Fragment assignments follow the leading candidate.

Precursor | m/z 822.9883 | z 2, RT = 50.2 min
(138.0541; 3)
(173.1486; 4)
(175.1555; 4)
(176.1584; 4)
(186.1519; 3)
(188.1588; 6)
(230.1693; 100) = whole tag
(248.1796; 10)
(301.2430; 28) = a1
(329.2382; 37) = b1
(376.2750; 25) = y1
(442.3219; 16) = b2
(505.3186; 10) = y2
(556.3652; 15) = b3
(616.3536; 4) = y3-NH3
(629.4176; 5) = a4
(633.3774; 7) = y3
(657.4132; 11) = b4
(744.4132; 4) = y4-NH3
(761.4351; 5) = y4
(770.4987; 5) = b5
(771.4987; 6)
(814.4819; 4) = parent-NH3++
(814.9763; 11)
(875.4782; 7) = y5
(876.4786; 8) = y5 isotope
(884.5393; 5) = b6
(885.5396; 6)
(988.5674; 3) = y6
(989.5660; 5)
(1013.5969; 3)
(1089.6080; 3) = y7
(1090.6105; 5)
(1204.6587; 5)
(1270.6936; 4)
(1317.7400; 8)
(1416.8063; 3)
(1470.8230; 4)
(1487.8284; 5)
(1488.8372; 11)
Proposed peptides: {"[TMT6plex]-VLNTLNQQEK[TMT6plex]": 0.99}
Modified residues: a TMT 6/10/11-plex tag on the N-terminus and a TMT 6/10/11-plex tag on K10
Theoretical neutral mass: 1643.9612 Da
Error: +0.5 ppm

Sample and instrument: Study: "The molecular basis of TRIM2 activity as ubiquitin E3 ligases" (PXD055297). Organisms in this study: Homo sapiens and Mus musculus. Conditions of this sample: method: TMT isobaric labelling, high pH reversed-phase fractionation, nanoLC-MS/MS DDA; fraction: fraction 3. Cleaved with trypsin. The peptide ions were fragmented by HCD.